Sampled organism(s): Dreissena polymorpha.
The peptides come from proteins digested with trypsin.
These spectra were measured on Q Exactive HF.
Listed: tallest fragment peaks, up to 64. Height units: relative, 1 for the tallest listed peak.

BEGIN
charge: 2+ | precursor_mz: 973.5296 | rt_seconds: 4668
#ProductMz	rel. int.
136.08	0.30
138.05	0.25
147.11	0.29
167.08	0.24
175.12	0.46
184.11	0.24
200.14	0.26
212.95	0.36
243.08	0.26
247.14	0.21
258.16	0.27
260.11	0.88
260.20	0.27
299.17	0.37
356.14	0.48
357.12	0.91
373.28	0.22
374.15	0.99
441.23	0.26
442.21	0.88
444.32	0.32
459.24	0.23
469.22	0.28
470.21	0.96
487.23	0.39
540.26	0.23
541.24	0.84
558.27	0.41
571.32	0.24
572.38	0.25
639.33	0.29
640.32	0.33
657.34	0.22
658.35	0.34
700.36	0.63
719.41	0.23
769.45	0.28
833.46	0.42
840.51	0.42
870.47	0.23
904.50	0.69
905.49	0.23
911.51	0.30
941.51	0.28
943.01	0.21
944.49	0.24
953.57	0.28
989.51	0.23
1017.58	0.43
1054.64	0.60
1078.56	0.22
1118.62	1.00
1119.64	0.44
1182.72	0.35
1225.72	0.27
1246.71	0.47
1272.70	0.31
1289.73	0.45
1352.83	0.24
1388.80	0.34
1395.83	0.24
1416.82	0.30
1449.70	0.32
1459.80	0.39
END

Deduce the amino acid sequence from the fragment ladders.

Charge 2+ and m/z 973.5296 put the neutral mass of the precursor at 1945.045 Da.

Starting from water plus a proton (19.018), the y series reads from the C-terminus:
y1 147.11: +128.09 = K
y2 260.20: +113.09 = L/I
y3 373.28: +113.08 = L/I
y4 444.32: +71.04 = A
y 572.38: +128.06 = a gap consistent with Q, or A + G
y 719.41: +147.03 = M(+15.99)
y 833.46: +114.05 = N
y 904.50: +71.04 = A
y 1017.58: +113.08 = L/I
y 1118.62: +101.04 = T
y 1289.73: +171.11 = K(+43.01)
y 1388.80: +99.07 = V
Last y ion to whole peptide (MH+): 557.25 = unidentified residues

b series (read from the N-terminus; start 1.007, a proton):
b2 260.11: +259.10 = a gap consistent with C(+57.02) + V, or M + Q
b3 374.15: +114.04 = N
b4 487.23: +113.08 = L/I
b5 558.27: +71.04 = A
b6 657.34: +99.07 = V

Putting the steps together: <gap 259.10>NLAVK(+43.01)TLANM(+15.99)<gap 128.06>ALLK. This is not a full sequence. Any L could be I.

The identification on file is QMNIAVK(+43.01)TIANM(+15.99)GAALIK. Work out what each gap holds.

QM weighs 259.099, for the gap of 259.10.
GA weighs 128.059, for the gap of 128.06.
Total: 1945.049 Da calculated, 1945.045 Da from the precursor.

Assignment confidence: 90%
Fragment assignments:
y1: 147.11
b2-NH3: 243.08
b2: 260.11
y2: 260.20
NIA internal: 299.17
b3-H2O: 356.14
b3-NH3: 357.12
y3: 373.28
b3: 374.15
y4: 444.32
a4: 459.24
b4-H2O: 469.22
b4-NH3: 470.21
b4: 487.23
b5-H2O: 540.26
b5-NH3: 541.24
b5: 558.27
y6: 572.38
b6-H2O: 639.33
b6-NH3: 640.32
b6: 657.34
y7: 719.41
y8-CH4SO: 769.45
y8: 833.46
y9: 904.50
y10: 1017.58
y11: 1118.62
y12-NH3: 1272.70
y12: 1289.73
y13: 1388.80
y14-CH4SO: 1395.83